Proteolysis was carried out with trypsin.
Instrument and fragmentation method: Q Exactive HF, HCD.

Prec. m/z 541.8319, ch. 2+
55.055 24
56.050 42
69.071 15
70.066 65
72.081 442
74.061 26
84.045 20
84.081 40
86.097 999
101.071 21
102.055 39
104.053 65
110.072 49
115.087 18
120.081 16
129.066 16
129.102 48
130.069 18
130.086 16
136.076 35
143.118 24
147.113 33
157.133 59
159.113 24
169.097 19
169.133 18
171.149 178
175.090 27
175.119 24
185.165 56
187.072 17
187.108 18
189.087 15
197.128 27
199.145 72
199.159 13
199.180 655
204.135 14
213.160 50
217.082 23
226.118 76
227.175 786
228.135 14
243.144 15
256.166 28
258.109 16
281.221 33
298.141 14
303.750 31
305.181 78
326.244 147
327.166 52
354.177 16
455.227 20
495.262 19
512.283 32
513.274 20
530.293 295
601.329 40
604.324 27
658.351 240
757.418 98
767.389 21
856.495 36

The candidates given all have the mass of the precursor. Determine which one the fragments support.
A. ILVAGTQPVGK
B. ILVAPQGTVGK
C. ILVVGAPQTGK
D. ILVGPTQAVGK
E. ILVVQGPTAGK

Answer: C (ILVVGAPQTGK). Matched b and y ion counts: 6 for A, 6 for B, 10 for C, 6 for D and 8 for E.

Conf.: 0.99
Labelled peaks:
- y1, 147.11
- y2, 204.14
- y3, 305.18
- y5, 530.29
- y6, 601.33
- y7, 658.35
- y8, 757.42
- y9, 856.50
- b2, 227.18
- b3, 326.24
- y1-H2O, 129.10
- y1-NH3, 130.09
- y2-NH3, 187.11
- y5-H2O, 512.28
- a2, 199.18
- int(GA), 129.07
- int(AP), 169.10
- int(VV-CO), 171.15
- int(LV-CO), 185.17
- int(VV), 199.15
- int(LV), 213.16
- int(PQ), 226.12
- int(VGA), 228.14
- int(VVG), 256.17
- int(PQT), 327.17
- int(GAPQ), 354.18
- immonium P, 70.07
- immonium V, 72.08
- immonium T, 74.06
- immonium Q-NH3, 84.05
- immonium K-NH3, 84.08
- immonium L/I, 86.10
- immonium Q, 101.07